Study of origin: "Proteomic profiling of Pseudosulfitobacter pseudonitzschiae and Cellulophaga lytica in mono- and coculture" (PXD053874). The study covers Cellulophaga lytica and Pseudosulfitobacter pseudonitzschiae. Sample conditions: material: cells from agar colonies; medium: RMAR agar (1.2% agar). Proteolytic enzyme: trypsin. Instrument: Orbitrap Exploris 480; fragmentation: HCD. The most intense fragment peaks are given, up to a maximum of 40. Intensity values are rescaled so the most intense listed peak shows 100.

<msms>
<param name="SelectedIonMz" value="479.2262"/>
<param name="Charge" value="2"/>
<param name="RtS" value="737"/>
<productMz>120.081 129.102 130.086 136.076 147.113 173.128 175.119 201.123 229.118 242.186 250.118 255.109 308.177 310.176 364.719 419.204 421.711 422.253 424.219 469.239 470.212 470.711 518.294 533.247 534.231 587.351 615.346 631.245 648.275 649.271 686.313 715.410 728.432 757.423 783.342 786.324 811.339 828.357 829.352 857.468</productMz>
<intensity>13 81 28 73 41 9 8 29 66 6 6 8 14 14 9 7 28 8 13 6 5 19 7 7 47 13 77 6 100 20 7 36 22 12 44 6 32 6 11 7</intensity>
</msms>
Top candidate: DRFDNYK
P(correct): 0.99
Modified residues: none | Theoretical neutral mass: 956.4352 Da | Matched intensity: 60% | Cleavages seen: 6 of 6 | Source protein: Phosphoribosylformylglycinamidine synthase (purL, F0RIM6) | Location: 953-959 | Protein's organism: Cellulophaga lytica | Order not fixed by the main ion series: none
Peak identities:
mz,ion
147.113,y1
310.176,y2
424.219,y3
686.313,y5
421.711,y6²⁺
419.204,b3
534.231,b4
648.275,b5
811.339,b6
129.102,y1-H2O
130.086,y1-NH3
255.109,b2-NH3
631.245,b5-NH3
783.342,a6
470.711,parent-NH3²⁺
533.247,internal RFDN
120.081,F immonium
136.076,Y immonium